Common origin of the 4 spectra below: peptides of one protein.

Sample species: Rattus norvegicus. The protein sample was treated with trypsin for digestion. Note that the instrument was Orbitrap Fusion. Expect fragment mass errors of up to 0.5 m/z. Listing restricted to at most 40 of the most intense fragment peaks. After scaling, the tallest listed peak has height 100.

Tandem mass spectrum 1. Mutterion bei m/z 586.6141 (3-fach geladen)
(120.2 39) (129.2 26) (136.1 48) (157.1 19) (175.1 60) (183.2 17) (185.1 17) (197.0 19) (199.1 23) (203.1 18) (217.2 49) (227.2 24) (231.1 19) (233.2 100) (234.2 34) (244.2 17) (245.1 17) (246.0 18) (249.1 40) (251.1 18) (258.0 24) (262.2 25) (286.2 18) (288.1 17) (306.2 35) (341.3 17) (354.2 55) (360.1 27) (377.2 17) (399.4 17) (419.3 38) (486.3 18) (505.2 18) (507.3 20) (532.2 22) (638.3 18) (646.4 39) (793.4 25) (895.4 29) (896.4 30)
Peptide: DSFPFDQQFNILMR [99%]
Ion assignments: 175.1 [y1], 306.2 [y2], 532.2 [y4], 646.4 [y5], 793.4 [y6], 203.1 [b2], 157.1 [y1-H2O], 288.1 [y2-H2O], 185.1 [b2-H2O], 419.3 [y3 or b7(2+)], 120.2 [imm(F)]

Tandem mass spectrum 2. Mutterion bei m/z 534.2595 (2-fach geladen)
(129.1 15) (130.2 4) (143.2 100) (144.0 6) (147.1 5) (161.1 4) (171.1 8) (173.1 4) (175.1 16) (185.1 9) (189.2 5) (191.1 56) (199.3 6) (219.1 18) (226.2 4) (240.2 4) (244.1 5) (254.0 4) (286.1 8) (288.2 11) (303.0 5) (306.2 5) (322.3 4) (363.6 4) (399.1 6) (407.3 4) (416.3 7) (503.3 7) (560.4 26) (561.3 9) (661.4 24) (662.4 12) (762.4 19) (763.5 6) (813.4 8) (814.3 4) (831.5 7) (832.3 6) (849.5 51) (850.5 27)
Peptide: SMSTTGSLQR [99%]
Ion assignments: 175.1 [y1], 303.0 [y2], 416.3 [y3], 503.3 [y4], 560.4 [y5], 661.4 [y6], 762.4 [y7], 849.5 [y8], 219.1 [b2], 306.2 [b3], 407.3 [b4], 286.1 [y2-NH3], 399.1 [y3-NH3], 831.5 [y8-H2O], 288.2 [b3-H2O], 191.1 [a2], 561.3 [y5+i], 662.4 [y6+i], 763.5 [y7+i], 850.5 [y8+i]

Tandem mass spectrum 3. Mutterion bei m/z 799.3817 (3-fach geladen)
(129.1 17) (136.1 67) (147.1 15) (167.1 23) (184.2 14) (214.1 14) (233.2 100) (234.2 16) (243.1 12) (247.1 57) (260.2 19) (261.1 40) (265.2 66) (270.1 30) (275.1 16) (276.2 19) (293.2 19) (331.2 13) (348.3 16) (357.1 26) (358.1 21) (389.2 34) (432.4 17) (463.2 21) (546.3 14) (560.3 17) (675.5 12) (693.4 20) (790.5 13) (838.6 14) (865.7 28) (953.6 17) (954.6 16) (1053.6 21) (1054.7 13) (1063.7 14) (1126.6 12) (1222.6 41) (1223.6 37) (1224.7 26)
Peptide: EYNPYPYSDTINTYDKTALK [99%]
Ion assignments: 147.1 [y1], 260.2 [y2], 331.2 [y3], 432.4 [y4], 560.3 [y5], 675.5 [y6], 838.6 [y7], 1053.6 [y9], 865.7 [y15(2+)], 293.2 [b2], 129.1 [y1-H2O], 243.1 [y2-NH3], 275.1 [b2-H2O], 265.2 [a2], 389.2 [b3-H2O or y10(3+)], 136.1 [imm(Y)], 1054.7 [y9+i]

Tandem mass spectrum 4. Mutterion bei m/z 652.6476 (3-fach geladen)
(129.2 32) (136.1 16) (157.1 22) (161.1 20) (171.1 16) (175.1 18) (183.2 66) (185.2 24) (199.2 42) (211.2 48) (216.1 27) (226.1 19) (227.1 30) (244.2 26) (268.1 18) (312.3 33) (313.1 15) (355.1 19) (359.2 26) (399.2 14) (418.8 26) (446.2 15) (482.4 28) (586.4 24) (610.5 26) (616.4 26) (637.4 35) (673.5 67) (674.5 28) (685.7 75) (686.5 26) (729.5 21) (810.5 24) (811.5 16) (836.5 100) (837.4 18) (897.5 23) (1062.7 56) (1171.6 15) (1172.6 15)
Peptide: TSPLTSPTNC[+57.0215]SHGGLSPSR [99%]
Ion assignments: 175.1 [y1], 359.2 [y3], 446.2 [y4], 616.4 [y6], 673.5 [y7], 810.5 [y8], 897.5 [y9], 1171.6 [y11], 586.4 [y11(2+)], 685.7 [y13(2+)], 399.2 [b4], 157.1 [y1-H2O], 244.2 [y2-H2O], 171.1 [b2-H2O], 268.1 [b3-H2O], 482.4 [b5-H2O], 161.1 [a2], 674.5 [y7+i]

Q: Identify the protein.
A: Cytoplasmic linker associated protein 1 (Clasp1, F1LNQ9).